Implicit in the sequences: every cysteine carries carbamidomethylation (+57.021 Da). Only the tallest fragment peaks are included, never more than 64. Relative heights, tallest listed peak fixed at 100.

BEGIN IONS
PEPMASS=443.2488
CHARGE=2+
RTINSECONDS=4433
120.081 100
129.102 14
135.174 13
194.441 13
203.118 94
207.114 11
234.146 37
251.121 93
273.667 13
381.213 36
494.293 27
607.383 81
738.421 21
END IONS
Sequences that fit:
1) FMLLFSK (0.99)
Theoretical neutral mass: 884.4830 Da | Precursor error: +0.1 ppm | Explained intensity: 74% | Backbone bonds with an ion: 5 of 6 | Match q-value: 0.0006 | Organism: Mus musculus | Precursor neutral mass: 884.483 Da
Explained peaks:
- y2 +SK, 234.146
- y3 +F, 381.213
- y4 +L, 494.293
- y5 +L, 607.383
- y6 +M, 738.421
- y1-H2O, 129.102
- a2, 251.121
- imm. F, 120.081

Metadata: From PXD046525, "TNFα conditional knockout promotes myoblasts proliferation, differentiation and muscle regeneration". The sample originates from Mus musculus. Conditions of this sample: material: primary myoblasts; genotype: floxed control (Tnf flox); time: 2 days differentiation; extract: nuclear protein fraction. Protein cleavage by trypsin. Mass spectrometer: Orbitrap Exploris 480. Fragmentation method: HCD.